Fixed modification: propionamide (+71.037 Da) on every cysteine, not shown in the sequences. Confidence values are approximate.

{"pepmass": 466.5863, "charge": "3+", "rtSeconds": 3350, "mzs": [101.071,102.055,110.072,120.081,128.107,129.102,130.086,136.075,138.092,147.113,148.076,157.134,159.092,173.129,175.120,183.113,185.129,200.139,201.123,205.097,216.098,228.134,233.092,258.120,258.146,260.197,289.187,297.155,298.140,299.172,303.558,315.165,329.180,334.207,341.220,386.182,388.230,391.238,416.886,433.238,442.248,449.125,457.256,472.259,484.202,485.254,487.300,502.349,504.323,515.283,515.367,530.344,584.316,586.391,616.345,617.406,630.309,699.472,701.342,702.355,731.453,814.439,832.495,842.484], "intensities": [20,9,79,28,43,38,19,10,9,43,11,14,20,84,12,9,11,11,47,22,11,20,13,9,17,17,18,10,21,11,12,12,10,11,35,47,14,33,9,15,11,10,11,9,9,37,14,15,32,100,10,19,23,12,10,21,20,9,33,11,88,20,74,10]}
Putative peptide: WAQVVLADPEAAK (confidence 99%)
Mods: none | Monoisotopic mass: 1396.7351 Da | Protein match: Lysosomal acid glucosylceramidase (GBA1, Q2KHZ8) | Protein positions: 330-342 | Species: Bos taurus | Observed mass: 1396.737 Da | Stretches of unproven order: W1-A2, P9-E10
Fragment ions: 101.071 -> immonium Q, 102.055 -> immonium E, 129.102 -> y_1-H2O, 130.086 -> y_1-NH3, 147.113 -> y_1, 159.092 -> immonium W, 200.139 -> y_2-H2O, 201.123 -> y_2-NH3, 258.120 -> b_2, 258.146 -> y_5^2, 289.187 -> y_3, 298.140 -> internal PEA, 299.172 -> internal AQV, 386.182 -> b_3, 457.256 -> y_9^2, 485.254 -> b_4, 515.283 -> y_5, 584.316 -> b_5, 630.309 -> y_6, 701.342 -> y_7, 814.439 -> y_8

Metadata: The sample was taken from Bos taurus. The sample: strain: German Holstein; material: kidney cortex and medulla; medium: total mixed ration, 15% crude protein. Proteins were proteolysed with trypsin. The experiment used Q Exactive HF as its mass spectrometer.